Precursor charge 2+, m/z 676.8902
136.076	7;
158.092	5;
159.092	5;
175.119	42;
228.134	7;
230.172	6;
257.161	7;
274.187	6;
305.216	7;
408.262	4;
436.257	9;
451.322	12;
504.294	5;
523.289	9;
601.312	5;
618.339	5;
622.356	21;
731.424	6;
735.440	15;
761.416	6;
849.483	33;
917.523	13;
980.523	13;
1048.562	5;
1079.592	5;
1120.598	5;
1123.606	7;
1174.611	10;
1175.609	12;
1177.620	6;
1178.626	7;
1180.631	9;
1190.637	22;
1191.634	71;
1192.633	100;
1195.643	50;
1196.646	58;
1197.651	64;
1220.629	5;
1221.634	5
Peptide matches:
#1 [TMTpro]-MSVLNMVVR (near certain)
PTMs: a TMTpro tag on the N-terminus; Molecular formula: C52[13C]7H106N14[15N]2O15S2; Monoisotopic mass: 1351.7641 Da; Precursor error: +1.3 ppm; Explained intensity: 30%; Bonds covered: 8 of 8; Species: Homo sapiens; Measured neutral mass: 1351.766 Da; Residues the ladder does not order: none
Assignments: 175.12 (y1+); 274.19 (y2+); 504.29 (y4+); 618.34 (y5+); 731.42 (y6+); 917.52 (y8+); 436.26 (b1+); 523.29 (b2+); 622.36 (b3+); 735.44 (b4+); 849.48 (b5+); 980.52 (b6+); 1079.59 (b7+); 158.09 (y1-NH3+); 257.16 (y2-NH3+); 601.31 (y5-NH3+); 408.26 (a1+); 305.22 (tag ion)

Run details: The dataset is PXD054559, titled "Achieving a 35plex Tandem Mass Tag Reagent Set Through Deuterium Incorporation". Sample source (organism): Homo sapiens. Recorded for this sample: material: cells. Proteins were cut into peptides with trypsin. The data were collected using HCD fragmentation.